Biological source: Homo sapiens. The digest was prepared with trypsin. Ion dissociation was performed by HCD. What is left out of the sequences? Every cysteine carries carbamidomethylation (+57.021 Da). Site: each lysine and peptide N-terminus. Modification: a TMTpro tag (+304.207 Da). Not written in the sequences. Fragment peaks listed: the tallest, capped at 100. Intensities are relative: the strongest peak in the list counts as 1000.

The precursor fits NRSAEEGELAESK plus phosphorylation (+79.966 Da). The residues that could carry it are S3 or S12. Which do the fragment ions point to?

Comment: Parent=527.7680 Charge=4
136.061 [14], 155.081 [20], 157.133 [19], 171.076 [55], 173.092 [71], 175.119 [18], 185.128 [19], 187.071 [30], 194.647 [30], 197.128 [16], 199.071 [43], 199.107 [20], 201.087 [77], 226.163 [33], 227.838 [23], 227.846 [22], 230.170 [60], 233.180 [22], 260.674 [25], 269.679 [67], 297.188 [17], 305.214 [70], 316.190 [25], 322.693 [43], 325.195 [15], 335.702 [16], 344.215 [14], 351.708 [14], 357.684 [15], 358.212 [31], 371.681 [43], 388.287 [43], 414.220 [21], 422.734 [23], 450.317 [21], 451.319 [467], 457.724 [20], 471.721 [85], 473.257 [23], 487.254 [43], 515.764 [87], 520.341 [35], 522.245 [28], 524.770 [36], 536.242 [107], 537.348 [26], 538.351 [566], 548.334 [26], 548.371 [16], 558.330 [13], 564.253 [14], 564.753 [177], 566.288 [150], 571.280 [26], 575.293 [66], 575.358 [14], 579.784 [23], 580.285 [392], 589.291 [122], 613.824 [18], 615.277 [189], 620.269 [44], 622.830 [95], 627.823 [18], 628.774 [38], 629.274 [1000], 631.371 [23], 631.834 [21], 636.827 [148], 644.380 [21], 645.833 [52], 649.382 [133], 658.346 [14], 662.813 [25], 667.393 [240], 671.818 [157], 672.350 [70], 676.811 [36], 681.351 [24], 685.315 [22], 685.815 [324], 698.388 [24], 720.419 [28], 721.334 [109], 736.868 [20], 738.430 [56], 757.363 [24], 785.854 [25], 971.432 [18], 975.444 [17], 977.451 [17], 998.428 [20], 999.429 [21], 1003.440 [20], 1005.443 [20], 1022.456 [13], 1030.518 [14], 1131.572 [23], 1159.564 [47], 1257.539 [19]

The position is S3, as in NRS(ph)AEEGELAESK. The observation of y2 at 538.351, b8^2+ at 629.274 and b9^2+ at 685.815 is consistent with S3 and inconsistent with S12.

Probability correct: 99%
Labelled peaks:
- 451.319: y1
- 226.163: y1^2+
- 538.351: y2
- 269.679: y2^2+
- 667.393: y3
- 738.430: y4
- 575.358: b2
- 371.681: b3^2+
- 471.721: b5^2+
- 536.242: b6^2+
- 564.753: b7^2+
- 1257.539: b8
- 629.274: b8^2+
- 685.815: b9^2+
- 721.334: b10^2+
- 785.854: b11^2+
- 520.341: y2-H2O
- 260.674: y2-H2O^2+
- 649.382: y3-H2O
- 325.195: y3-H2O^2+
- 720.419: y4-H2O
- 558.330: b2-NH3
- 644.380: b3-H3PO4
- 322.693: b3-H3PO4^2+
- 358.212: b4-H3PO4^2+
- 422.734: b5-H3PO4^2+
- 487.254: b6-H3PO4^2+
- 1030.518: b7-H3PO4
- 515.764: b7-H3PO4^2+
- 1159.564: b8-H3PO4
- 580.285: b8-H3PO4^2+
- 620.269: b8-H2O^2+
- 636.827: b9-H3PO4^2+
- 676.811: b9-H2O^2+
- 672.350: b10-H3PO4^2+
- 736.868: b11-H3PO4^2+
- 157.133: LA-CO internal
- 173.092: AE-CO internal
- 185.128: LA internal
- 187.071: EG internal
- 201.087: AE internal
- 305.214: whole tag